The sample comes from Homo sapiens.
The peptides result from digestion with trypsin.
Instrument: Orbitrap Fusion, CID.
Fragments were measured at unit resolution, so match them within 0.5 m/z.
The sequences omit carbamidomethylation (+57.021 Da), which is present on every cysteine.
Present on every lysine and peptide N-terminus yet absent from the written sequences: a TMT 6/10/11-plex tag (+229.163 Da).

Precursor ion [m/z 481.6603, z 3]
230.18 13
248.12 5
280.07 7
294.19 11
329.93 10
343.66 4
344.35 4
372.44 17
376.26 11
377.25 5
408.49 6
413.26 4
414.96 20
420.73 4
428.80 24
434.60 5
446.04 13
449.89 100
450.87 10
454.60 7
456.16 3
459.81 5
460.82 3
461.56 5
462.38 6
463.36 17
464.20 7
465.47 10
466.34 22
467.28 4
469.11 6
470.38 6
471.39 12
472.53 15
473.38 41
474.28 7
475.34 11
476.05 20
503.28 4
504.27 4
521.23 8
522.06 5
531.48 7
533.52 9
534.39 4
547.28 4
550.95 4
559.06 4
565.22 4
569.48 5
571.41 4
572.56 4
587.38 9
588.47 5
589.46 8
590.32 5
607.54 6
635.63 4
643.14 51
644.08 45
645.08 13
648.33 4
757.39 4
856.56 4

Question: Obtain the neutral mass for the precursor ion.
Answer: With 1.00728 as the proton mass, (m/z − 1.00728) × 3 = 1441.959 Da.

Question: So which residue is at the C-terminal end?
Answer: K = lysine.

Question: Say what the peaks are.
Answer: 294.19 -> b1(2+) or y3(2+); 372.44 -> b3(2+); 376.26 -> y1; 428.80 -> y6(2+) or b4(2+); 473.38 -> y2; 474.28 -> y2 13C; 476.05 -> prec-H2O(3+); 587.38 -> y3 or b1; 757.39 -> y5

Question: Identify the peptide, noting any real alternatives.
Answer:
1. KVGINPK - 0.99